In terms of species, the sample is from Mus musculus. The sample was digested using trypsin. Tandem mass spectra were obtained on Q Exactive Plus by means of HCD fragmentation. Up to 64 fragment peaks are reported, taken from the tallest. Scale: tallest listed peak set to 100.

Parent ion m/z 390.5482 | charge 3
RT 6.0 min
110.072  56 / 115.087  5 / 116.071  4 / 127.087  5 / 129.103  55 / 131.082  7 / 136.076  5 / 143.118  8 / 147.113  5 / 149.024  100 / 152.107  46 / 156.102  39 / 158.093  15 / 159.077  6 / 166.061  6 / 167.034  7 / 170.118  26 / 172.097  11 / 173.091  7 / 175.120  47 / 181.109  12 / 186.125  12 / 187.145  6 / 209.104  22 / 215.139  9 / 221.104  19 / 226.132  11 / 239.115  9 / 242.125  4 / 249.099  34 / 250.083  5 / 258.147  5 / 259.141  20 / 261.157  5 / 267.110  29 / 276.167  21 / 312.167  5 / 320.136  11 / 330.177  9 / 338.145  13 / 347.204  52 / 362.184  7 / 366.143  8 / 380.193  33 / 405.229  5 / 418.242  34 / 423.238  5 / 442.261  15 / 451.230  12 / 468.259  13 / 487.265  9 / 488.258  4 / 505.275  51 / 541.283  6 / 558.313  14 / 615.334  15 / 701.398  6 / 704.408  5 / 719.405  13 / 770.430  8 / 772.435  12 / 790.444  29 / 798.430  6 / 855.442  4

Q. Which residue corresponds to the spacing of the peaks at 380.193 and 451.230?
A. Gap: 71.037 | Match: alanine (A) | Residue mass: 71.037

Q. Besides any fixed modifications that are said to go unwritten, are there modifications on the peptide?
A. Yep: hydroxyisobutyrylation on K5.

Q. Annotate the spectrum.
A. 175.120 (y1+ +R); 276.167 (y2+ +T); 347.204 (y3+ +A); 418.242 (y4+ +A); 505.275 (y5+ +S); 719.405 (y6+ +K[hydroxyisobutyryl]); 790.444 (y7+ +A); 380.193 (b3+ +LEH); 451.230 (b4+ +A); 158.093 (y1-NH3+); 259.141 (y2-NH3+); 330.177 (y3-NH3+); 487.265 (y5-H2O+); 701.398 (y6-H2O+); 772.435 (y7-H2O+); 362.184 (b3-H2O+); 215.139 (a2+); 423.238 (a4+); 320.136 (internal EHA-H2O); 338.145 (internal EHA); 110.072 (immonium H)

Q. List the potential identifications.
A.
* LEHAK[hydroxyisobutyryl]SAATR	fairly confident

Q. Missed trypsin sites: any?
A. No, none.